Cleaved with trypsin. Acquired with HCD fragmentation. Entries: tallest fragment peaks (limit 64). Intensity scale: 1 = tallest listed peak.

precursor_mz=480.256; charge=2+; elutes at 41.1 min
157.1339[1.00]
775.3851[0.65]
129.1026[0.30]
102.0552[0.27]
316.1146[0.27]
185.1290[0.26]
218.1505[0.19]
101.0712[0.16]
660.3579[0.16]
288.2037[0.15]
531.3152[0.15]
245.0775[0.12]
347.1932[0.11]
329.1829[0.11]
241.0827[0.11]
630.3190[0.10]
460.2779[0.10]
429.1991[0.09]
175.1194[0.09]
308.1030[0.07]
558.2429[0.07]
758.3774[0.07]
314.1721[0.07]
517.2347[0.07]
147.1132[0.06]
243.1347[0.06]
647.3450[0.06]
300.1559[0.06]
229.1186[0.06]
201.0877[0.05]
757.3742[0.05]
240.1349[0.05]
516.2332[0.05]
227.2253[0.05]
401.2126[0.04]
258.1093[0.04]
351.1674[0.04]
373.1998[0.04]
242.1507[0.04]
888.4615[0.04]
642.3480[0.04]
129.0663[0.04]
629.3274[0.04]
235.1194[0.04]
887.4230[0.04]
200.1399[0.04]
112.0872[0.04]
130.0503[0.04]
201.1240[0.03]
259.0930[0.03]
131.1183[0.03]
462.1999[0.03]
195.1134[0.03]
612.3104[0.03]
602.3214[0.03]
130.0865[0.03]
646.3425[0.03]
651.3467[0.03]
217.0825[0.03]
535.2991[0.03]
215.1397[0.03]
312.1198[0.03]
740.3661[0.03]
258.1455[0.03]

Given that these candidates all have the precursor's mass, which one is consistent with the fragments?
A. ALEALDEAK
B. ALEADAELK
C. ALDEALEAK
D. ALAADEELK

Answer C: ALDEALEAK. Matched b and y ion counts: 8 for A, 7 for B, 11 for C and 4 for D.

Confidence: firm
What each peak is:
157.1339  a2
775.3851  y7
129.1026  y1-H2O
102.0552  immonium E
316.1146  internal DEA
185.1290  b2
218.1505  y2
660.3579  y6
531.3152  y5
245.0775  internal DE
347.1932  y3
329.1829  y3-H2O
460.2779  y4
429.1991  b4
314.1721  internal EAL
147.1132  y1
243.1347  internal LE
300.1559  b3
229.1186  internal LD
201.0877  internal EA
757.3742  y7-H2O
888.4615  y8
642.3480  y6-H2O
200.1399  y2-H2O
201.1240  y2-NH3
130.0865  y1-NH3
217.0825  internal DE-CO
215.1397  internal LE-CO